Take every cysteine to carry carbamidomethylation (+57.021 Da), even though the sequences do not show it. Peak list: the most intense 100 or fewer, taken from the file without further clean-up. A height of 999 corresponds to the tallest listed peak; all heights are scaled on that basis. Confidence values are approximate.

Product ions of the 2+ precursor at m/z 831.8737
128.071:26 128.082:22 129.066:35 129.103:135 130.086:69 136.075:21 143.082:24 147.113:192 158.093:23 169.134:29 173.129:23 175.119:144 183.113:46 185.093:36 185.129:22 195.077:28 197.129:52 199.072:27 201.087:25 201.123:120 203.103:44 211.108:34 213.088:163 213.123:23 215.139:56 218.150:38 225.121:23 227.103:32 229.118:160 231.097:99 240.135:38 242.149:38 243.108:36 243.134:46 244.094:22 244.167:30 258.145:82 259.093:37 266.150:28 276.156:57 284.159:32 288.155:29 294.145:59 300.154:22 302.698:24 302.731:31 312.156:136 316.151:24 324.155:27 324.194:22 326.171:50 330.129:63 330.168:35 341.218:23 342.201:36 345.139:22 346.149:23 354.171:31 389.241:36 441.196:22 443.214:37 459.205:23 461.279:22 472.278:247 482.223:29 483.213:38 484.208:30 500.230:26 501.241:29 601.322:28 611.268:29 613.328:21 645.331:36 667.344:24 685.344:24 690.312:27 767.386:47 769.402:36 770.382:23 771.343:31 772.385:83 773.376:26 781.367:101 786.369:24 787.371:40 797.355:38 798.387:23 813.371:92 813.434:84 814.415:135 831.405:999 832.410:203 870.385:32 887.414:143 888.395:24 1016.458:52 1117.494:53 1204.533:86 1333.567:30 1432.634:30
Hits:
  ETVESTEN(deam)GNEPVEK - 85%
  ETVESTENGN(deam)EPVEK - 10%
The fragments leave the site open.
Molecular formula: C67H107N17O32; Matched intensity: 32%; Stretches of unproven order: E1-T2, G9-N10, P12-V13
Peak assignments (top candidate): 129.103 = y(1)-H2O; 130.086 = y(1)-NH3; 147.113 = y(1); 203.103 = a(2); 213.088 = b(2)-H2O; 231.097 = b(2); 258.145 = y(2)-H2O; 276.156 = y(2); 312.156 = b(3)-H2O; 316.151 = internal VES; 326.171 = internal EPV; 330.168 = b(3); 441.196 = b(4)-H2O; 459.205 = b(4); 472.278 = y(4); 601.322 = y(5); 772.385 = y(7); 870.385 = y(8)-NH3; 887.414 = y(8); 1016.458 = y(9); 1117.494 = y(10); 1204.533 = y(11); 1333.567 = y(12); 1432.634 = y(13)

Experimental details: The study's record names Caenorhabditis elegans and Homo sapiens. Digestion enzyme: trypsin. Fragmentation by HCD; spectra measured on Q Exactive HF.